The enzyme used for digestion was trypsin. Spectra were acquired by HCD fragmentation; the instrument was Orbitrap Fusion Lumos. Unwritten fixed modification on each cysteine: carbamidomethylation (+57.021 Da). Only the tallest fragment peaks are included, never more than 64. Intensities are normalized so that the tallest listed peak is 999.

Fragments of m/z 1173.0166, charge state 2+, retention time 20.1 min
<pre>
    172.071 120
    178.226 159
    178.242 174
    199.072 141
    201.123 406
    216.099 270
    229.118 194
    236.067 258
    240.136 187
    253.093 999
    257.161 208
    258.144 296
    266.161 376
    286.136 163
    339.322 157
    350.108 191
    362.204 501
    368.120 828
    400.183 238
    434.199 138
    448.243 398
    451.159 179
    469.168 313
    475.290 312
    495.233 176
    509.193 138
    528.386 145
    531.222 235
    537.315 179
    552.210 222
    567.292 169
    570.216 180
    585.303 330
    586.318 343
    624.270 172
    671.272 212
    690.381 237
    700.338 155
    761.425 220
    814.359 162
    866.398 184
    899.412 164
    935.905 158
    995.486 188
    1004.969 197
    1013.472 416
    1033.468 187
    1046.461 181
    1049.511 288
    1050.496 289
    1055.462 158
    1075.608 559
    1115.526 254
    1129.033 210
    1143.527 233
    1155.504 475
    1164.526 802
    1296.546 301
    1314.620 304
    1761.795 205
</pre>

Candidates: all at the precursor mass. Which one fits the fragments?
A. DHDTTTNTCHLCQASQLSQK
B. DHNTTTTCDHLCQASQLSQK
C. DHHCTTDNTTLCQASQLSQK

A, DHDTTTNTCHLCQASQLSQK.

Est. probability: 99%
Peak annotations:
* 362.204 = y3
* 475.290 = y4
* 690.381 = y6
* 761.425 = y7
* 1049.511 = y9
* 253.093 = b2
* 368.120 = b3
* 469.168 = b4
* 570.216 = b5
* 671.272 = b6
* 1296.546 = b11
* 257.161 = y2-H2O
* 258.144 = y2-NH3
* 586.318 = y5-NH3
* 350.108 = b3-H2O
* 451.159 = b4-H2O
* 552.210 = b5-H2O